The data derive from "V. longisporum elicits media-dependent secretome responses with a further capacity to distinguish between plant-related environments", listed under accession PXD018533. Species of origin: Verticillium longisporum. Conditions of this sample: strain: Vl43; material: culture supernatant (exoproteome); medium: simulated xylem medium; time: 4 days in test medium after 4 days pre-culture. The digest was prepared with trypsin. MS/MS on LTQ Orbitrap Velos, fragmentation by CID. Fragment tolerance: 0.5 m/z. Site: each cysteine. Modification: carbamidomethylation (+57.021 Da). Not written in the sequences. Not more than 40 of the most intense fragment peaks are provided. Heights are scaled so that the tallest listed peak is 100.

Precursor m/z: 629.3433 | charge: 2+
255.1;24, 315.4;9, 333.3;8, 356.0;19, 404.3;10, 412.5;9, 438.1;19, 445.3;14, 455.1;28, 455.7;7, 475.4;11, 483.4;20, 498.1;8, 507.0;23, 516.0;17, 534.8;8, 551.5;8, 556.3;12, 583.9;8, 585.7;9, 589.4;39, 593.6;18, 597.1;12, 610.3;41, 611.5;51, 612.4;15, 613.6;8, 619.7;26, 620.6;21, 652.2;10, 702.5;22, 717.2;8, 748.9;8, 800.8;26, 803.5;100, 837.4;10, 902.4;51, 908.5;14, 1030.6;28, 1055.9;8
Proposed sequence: LNQVTLNAAEGK (0.99)
PTMs: none; Chemical formula: C53H92N16O19; Calculated mass: 1256.6725 Da; Mass error: -0.3 ppm; Cleavages seen: 8 of 11; Measured neutral mass: 1256.672 Da; Order taken from the database: L1-N2, E10-K12
Peak assignments: 803.5 is y8, 902.4 is y9, 589.4 is y6, 455.1 is b4, 1030.6 is y10, 702.5 is y7, 356.0 is b3, 438.1 is b4-NH3, 516.0 is y10++, 908.5 is b9-NH3, 556.3 is b5, 475.4 is y5, 837.4 is b8-NH3, 404.3 is y4, 333.3 is y3